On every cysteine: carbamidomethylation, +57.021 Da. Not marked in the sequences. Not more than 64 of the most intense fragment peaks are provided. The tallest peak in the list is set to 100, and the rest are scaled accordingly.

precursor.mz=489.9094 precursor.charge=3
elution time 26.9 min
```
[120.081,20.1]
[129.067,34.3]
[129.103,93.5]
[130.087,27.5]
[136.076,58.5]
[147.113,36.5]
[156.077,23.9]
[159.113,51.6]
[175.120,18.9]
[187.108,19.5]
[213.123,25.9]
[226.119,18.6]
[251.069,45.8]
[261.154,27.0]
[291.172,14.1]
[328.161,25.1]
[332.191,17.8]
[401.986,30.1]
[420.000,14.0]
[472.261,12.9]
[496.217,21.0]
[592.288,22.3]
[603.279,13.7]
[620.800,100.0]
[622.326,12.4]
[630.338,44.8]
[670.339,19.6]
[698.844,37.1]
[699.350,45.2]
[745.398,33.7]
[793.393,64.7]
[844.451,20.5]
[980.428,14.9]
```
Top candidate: AGVGSDHVDLNAANK, 99%
PTMs: none; Formula: C60H98N20O23; Monoisotopic mass: 1466.7114 Da; Error: -3.4 ppm; Matched intensity: 48%; Bonds covered: 9 of 14; Order not shown by the fragments: S5-H7, D9-A12
Peak identities:
  129.067 b2
  129.103 y1-18
  130.087 y1-17
  147.113 y1
  261.154 y2
  332.191 y3
  592.288 y11^2
  620.800 y12^2
  670.339 y13^2
  698.844 y14^2
  699.350 y14^2+i
  745.398 y7
  844.451 y8

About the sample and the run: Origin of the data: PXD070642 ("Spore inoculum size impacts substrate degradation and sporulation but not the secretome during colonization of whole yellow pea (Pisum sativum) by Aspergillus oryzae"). The study covers Lathyrus oleraceus and Aspergillus oryzae RIB40. Conditions of this sample: material: aqueous extract of colonized pea; time: 7 days; medium: whole yellow pea (solid-state fermentation). The protein sample was treated with trypsin for digestion. Acquisition was done on Orbitrap Exploris 480.